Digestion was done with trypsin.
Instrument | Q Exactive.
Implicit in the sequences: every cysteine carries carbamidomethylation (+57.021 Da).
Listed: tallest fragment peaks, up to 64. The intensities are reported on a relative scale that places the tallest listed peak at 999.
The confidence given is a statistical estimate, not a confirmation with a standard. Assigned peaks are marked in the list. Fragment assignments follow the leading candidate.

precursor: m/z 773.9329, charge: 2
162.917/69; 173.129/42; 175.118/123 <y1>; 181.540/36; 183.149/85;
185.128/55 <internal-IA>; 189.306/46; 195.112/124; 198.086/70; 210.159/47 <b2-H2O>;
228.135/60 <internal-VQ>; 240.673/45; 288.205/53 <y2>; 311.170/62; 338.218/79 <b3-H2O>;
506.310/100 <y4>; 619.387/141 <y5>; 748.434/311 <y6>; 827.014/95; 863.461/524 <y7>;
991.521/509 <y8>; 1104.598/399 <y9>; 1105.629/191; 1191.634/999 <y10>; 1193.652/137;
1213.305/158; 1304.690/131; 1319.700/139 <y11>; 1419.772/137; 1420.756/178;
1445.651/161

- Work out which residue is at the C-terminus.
  Arginine, written R.

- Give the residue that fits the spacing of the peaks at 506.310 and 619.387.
  Difference 113.077, in line with leucine or isoleucine (L/I) (residue mass 113.084).

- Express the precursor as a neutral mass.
  Neutral mass = 2 × (m/z − 1.00728) = 1545.851 Da.

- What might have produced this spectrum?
  1) KVQSLQDEIAFIR [99%]